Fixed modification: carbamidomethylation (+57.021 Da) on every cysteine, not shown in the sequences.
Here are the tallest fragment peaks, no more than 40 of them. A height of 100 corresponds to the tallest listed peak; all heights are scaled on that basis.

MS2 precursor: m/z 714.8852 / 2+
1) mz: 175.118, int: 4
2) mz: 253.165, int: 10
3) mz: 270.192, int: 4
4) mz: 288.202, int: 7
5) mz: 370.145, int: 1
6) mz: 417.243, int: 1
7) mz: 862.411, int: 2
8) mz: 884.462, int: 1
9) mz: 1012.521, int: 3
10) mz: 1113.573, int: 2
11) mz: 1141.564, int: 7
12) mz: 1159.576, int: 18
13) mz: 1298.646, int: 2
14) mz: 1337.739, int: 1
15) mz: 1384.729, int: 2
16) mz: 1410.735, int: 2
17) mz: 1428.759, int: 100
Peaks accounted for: y1 175.118 | b2-NH3 253.165 | b2 270.192 | y2 288.202 | y3 417.243 | y7 862.411 | b9 1012.521 | a10 1113.573 | b10 1141.564 | y10 1159.576 | y11-NH3 1298.646 | p 1428.759
Top candidate: LRPTVCGVEELR - 90%
PTMs: only the fixed ones | Elemental formula: C60H105N19O19S | Precursor error: +0.3 ppm | Intensity explained: 96% | Bond coverage: 5 of 11 | Observed mass: 1427.756 Da | Order taken from the database: L1-R2, P3-V5, C6-E9

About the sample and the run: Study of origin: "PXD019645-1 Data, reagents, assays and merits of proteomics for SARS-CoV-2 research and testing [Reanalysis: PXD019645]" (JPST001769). Peptides were generated by digestion with trypsin. Instrument for these spectra: Orbitrap Fusion Lumos.